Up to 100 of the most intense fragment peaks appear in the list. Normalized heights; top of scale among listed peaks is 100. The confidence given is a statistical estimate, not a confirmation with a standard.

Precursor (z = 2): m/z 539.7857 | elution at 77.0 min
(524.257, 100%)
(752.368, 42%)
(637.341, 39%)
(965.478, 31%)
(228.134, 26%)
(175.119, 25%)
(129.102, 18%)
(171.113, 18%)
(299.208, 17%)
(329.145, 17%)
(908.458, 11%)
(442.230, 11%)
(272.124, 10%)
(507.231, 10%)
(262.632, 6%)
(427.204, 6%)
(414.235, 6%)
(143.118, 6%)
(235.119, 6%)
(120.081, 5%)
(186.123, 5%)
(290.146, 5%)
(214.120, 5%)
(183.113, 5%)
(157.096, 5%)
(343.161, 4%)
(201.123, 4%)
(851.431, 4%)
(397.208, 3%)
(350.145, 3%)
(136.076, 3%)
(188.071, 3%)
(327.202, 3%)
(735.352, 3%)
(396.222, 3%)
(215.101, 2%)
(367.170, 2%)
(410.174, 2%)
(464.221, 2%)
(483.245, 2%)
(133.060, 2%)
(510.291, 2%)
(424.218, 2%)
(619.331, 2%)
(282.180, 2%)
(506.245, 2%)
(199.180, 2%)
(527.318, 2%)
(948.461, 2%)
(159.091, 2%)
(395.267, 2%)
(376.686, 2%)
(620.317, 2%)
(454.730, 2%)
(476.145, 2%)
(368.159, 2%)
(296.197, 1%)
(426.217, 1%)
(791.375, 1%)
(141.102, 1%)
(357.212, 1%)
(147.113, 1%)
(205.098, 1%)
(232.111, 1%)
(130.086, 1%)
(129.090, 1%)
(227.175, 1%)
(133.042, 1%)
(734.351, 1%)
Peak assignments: y1 +R at 175.119, y2 +D at 290.146, y3 +H at 427.204, y4 +P at 524.257, y5 +I at 637.341, y6 +D at 752.368, y6^2+ at 376.686, y7 +V at 851.431, y7^2+ at 426.217, y8 +G at 908.458, y8^2+ at 454.730, y9 +G at 965.478, y9^2+ at 483.245, b2 +LG at 171.113, b3 +G at 228.134, b4 +V at 327.202, b5 +D at 442.230, y3-NH3 at 410.174, y4-H2O at 506.245, y4-NH3 at 507.231, y5-H2O at 619.331, y5-NH3 at 620.317, y6-H2O at 734.351, y9-NH3 at 948.461, b5-H2O at 424.218, a2 at 143.118, a4 at 299.208, a5 at 414.235, GV-CO internal at 129.102, GV internal at 157.096, GGV internal at 214.120, VD internal at 215.101, PH internal at 235.119, GVD internal at 272.124, GGVD internal at 329.145, PHD internal at 350.145
Likeliest peptide: LGGVDIPHDR 99%
Molecular formula: C46H75N15O15
Calculated monoisotopic mass: 1077.5567 Da
Mass error: +0.1 ppm
Matched intensity: 85%
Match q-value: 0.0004
Stretches of unproven order: none

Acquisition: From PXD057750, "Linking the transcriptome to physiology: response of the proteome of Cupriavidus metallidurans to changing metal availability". Sample organism: Cupriavidus metallidurans CH34. Sample conditions: medium: Tris-buffered mineral salt medium with sodium gluconate. The protein sample was treated with trypsin for digestion. Spectra were acquired by HCD fragmentation; the instrument was Orbitrap Exploris 480.